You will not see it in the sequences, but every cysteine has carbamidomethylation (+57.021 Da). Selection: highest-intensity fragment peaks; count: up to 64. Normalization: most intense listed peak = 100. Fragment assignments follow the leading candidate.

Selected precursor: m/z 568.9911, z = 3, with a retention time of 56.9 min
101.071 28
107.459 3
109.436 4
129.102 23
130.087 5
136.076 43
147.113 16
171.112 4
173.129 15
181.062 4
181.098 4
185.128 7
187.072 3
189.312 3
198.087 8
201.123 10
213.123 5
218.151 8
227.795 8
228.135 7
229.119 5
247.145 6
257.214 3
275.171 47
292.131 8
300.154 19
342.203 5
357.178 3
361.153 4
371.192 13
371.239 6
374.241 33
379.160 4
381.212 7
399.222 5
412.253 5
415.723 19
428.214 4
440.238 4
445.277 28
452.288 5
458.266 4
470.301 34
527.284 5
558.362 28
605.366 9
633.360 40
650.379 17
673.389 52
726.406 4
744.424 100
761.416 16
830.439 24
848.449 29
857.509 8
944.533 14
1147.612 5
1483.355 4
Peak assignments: 147.113 [y1], 218.151 [y2], 275.171 [y3], 374.241 [y4], 445.277 [y5], 558.362 [y6], 673.389 [y7], 744.424 [y8], 857.509 [y9], 944.533 [y10], 470.301 [b4], 633.360 [b5], 761.416 [b6], 381.212 [b6++], 848.449 [b7], 1147.612 [b10], 129.102 [y1-H2O], 130.087 [y1-NH3], 201.123 [y2-NH3], 726.406 [y8-H2O], 452.288 [b4-H2O], 830.439 [b7-H2O], 415.723 [b7-H2O++], 605.366 [a5], 171.112 [internal AV], 185.128 [internal IA], 187.072 [internal AD], 228.135 [internal AVG], 229.119 [internal EV], 292.131 [internal YQ], 300.154 [internal IAD], 342.203 [internal LEV], 361.153 [internal YQS-H2O], 371.192 [internal ADLA], 379.160 [internal YQS], 399.222 [internal DLAV], 101.071 [Imm-Q], 136.076 [Imm-Y]
Candidate: KLEVYQSIADLAVGAK - almost certain, 99%
Modifications: none
Formula: C77H129N19O24
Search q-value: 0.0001
Protein: Myosin-binding protein C, cardiac-type (Mybpc3, O70468)

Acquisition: Origin (species): Mus musculus. Recorded for this sample: strain: PWK/PhJ; material: heart. Protease used: trypsin. Note that the data were acquired on Orbitrap Exploris 480 with HCD fragmentation.